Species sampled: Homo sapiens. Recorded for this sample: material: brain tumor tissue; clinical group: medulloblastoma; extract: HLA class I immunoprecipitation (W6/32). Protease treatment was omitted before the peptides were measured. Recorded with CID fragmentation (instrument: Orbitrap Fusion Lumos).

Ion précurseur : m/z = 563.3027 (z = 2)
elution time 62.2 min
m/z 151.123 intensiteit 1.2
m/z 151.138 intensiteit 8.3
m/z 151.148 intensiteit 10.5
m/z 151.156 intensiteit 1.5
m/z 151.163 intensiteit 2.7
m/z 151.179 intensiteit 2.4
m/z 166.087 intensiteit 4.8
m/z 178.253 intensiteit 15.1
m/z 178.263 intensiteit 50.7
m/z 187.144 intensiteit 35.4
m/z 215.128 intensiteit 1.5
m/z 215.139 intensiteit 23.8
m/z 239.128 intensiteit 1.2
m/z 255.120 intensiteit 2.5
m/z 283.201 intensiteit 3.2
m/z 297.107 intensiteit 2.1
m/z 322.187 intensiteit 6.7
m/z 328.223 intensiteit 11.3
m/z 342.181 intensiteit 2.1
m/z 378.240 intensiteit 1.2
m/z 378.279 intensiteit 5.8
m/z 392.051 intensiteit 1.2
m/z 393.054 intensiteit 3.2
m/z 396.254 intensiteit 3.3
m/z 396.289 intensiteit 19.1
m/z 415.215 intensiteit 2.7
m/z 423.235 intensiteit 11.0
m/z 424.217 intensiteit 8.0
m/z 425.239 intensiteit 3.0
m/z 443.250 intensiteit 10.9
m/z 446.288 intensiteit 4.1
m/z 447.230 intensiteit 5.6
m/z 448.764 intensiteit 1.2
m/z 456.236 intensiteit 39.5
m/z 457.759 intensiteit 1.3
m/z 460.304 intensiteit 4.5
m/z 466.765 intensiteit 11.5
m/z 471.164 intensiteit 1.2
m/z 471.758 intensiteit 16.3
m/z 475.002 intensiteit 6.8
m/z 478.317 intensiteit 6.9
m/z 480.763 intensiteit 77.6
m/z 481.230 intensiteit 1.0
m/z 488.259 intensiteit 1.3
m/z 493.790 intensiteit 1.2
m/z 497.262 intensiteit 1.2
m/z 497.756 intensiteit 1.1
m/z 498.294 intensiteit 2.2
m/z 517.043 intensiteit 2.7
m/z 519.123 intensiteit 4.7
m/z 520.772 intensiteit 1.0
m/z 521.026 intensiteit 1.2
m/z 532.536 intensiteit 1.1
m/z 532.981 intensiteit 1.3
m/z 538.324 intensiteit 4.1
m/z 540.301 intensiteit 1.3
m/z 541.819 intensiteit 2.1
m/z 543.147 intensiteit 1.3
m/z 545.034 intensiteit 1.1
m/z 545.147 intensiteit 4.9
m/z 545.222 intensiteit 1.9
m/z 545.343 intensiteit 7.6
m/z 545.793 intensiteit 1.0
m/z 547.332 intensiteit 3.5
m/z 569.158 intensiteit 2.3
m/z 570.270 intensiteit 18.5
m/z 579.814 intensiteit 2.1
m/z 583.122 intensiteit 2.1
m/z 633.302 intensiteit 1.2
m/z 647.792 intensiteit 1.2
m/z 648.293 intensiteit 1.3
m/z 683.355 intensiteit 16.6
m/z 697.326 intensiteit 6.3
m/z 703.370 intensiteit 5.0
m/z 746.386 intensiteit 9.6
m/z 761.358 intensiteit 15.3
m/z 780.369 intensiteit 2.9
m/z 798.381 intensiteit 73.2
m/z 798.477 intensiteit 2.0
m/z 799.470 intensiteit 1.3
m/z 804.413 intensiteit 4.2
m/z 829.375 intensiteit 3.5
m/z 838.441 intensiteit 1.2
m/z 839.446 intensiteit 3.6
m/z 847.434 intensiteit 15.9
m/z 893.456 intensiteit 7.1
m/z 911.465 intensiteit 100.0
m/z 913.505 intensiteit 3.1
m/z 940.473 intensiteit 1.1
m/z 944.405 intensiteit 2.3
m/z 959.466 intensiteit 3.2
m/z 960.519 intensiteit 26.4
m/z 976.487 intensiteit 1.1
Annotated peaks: y1 = 166.09, a2 = 187.14, b2 = 215.14, y2 = 322.19, b3 = 328.22, y5^2+ = 342.18, y3 = 423.24, b4-H2O = 425.24, b4 = 443.25, y7-H2O^2+ = 447.23, y7^2+ = 456.24, b8-H2O^2+ = 471.76, b8^2+ = 480.76, b5-H2O = 538.32, y4 = 570.27, y5 = 683.36, b6 = 703.37, y6-H2O = 780.37, y6 = 798.38, b7 = 804.41, y7-H2O = 893.46, y7 = 911.47, b8 = 960.52
Sequence: TLIDIM[+15.9949]TRF
Match confidence: 99%
Close rivals: none
PTMs: oxidation on M6; Formula: C50H84N12O15S; Mass error: +0.8 ppm; Cleavages seen: 7 of 8; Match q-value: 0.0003; Protein: Hexokinase-1 (HK1, P19367); Protein's organism: Homo sapiens; Precursor neutral mass: 1124.591 Da